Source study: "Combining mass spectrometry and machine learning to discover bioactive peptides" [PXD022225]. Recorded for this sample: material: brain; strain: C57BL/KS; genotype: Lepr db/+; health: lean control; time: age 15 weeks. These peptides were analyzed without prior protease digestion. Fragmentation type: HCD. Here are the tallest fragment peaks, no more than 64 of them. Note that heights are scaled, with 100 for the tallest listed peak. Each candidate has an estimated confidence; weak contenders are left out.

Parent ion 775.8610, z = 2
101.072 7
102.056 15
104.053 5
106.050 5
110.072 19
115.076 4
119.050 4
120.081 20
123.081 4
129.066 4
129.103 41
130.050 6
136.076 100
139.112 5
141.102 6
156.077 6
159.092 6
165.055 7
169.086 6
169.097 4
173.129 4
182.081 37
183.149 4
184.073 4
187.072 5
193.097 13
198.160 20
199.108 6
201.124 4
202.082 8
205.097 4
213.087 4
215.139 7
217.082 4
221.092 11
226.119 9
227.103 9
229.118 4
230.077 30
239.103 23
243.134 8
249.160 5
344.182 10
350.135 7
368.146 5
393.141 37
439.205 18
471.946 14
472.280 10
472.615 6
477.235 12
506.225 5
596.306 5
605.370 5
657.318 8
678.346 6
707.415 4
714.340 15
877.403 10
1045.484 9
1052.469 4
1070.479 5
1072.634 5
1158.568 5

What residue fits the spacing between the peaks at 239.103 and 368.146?
The step is 129.043; glutamate (E) has residue mass 129.043 and matches it.

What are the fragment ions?
182.081 → y1 +Y
239.103 → y2 +G
368.146 → y3 +E
1045.484 → y9
1158.568 → y10 +L
230.077 → b2 +ND
393.141 → b3 +Y
506.225 → b4 +L
1070.479 → b9
221.092 → y2-H2O
350.135 → y3-H2O
1052.469 → b9-H2O
202.082 → a2
102.056 → imm(E)
136.076 → imm(Y)

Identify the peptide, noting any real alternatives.
1. NDYLADKSYIEGY: confident

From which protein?
Elongation factor 1-beta (Eef1b, O70251), residues 16 to 28.

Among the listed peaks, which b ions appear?
b2, b3, b4 and b9.